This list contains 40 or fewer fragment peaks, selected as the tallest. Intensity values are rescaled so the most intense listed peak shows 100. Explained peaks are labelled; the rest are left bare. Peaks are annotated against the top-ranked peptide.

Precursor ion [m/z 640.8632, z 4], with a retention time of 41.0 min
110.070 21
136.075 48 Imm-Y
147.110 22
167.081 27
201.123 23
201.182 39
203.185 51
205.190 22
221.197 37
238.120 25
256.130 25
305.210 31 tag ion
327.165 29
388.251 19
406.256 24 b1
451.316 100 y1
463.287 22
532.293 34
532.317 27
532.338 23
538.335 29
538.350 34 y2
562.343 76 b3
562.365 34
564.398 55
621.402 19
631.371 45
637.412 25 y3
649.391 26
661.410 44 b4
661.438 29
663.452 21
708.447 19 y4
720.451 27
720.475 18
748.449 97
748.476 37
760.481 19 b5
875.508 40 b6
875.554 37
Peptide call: (itraq8)-TVGVVDLGGASVQMAYAVSK(itraq8) [very likely, 90%]
Mass error: +1.8 ppm | Source protein: Apyrase (Ahy_A06g029303, A0A445CT07) | Protein's organism: Arachis hypogaea | Measured neutral mass: 2559.424 Da | Residues whose order the peaks leave open: V2-G3, L7-Y16

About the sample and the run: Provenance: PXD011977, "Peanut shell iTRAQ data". Taxon: Arachis hypogaea. Sample details: run type: fraction series; material: shell; extract: high-pH reversed-phase peptide fraction; itraq channels: mixed treatment conditions. Peptides were produced with trypsin as the protease. Note that the instrument was TripleTOF 5600.